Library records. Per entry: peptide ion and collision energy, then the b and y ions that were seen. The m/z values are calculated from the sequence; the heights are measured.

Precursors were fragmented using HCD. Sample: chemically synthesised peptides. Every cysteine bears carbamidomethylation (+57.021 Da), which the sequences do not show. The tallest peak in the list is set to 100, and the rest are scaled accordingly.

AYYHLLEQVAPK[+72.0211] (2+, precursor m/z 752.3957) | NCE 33
productMz:110.071 ab:93 id:H immonium
productMz:235.108 ab:49 id:b2
productMz:398.171 ab:7 id:b3
productMz:535.230 ab:95 id:b4
productMz:553.814 ab:73 id:y9²⁺
productMz:635.346 ab:20 id:y10²⁺
productMz:648.314 ab:100 id:b5
productMz:716.877 ab:11 id:y11²⁺
productMz:743.393 ab:38 id:y6
productMz:761.398 ab:71 id:b6
productMz:856.477 ab:95 id:y7
productMz:969.562 ab:97 id:y8
productMz:1106.620 ab:49 id:y9
productMz:1269.684 ab:13 id:y10

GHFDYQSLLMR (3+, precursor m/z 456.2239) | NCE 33
productMz:175.119 ab:56 id:y1
productMz:195.088 ab:56 id:b2
productMz:210.125 ab:2 id:y3²⁺
productMz:266.667 ab:2 id:y4²⁺
productMz:306.159 ab:37 id:y2
productMz:342.156 ab:22 id:b3
productMz:419.243 ab:100 id:y3
productMz:457.183 ab:66 id:b4
productMz:532.328 ab:32 id:y4
productMz:619.360 ab:73 id:y5
productMz:620.246 ab:30 id:b5
productMz:747.418 ab:3 id:y6
productMz:748.305 ab:7 id:b6
productMz:835.337 ab:4 id:b7

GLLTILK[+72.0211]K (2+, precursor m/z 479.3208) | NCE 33
productMz:147.113 ab:16 id:y1
productMz:171.113 ab:44 id:b2
productMz:284.197 ab:15 id:b3
productMz:347.229 ab:72 id:y2
productMz:460.313 ab:69 id:y3
productMz:573.397 ab:46 id:y4
productMz:674.445 ab:100 id:y5
productMz:787.529 ab:32 id:y6